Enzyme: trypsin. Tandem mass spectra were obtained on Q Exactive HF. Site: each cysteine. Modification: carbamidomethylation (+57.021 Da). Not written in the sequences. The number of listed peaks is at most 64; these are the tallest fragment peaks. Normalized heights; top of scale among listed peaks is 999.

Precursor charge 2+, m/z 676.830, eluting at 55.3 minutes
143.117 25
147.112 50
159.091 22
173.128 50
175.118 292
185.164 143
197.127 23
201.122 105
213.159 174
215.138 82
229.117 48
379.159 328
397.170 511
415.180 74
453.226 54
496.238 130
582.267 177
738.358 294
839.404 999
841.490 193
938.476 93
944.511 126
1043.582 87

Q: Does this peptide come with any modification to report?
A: Reportable modification: yes; cyclisation to pyroglutamate on the N-terminus.

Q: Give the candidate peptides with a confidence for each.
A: (pyro)-QTTTVTGVEMFR
How sure: very strong

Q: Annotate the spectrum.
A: internal TV-CO = 173.13, y1 = 175.12, internal TV = 201.12, internal VE = 229.12, b4-H2O = 397.17, b4 = 415.18, y3 = 453.23, b5-H2O = 496.24, y4 = 582.27, y6 = 738.36, y7 = 839.40, y8 = 938.48

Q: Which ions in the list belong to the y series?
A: y1, y3, y4, y6, y7 and y8.

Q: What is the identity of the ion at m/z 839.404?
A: The peak at m/z 839.404 comes from y7, that is, the last 7 residues (TGVEMFR), charge 1+.

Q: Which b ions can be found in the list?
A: b4.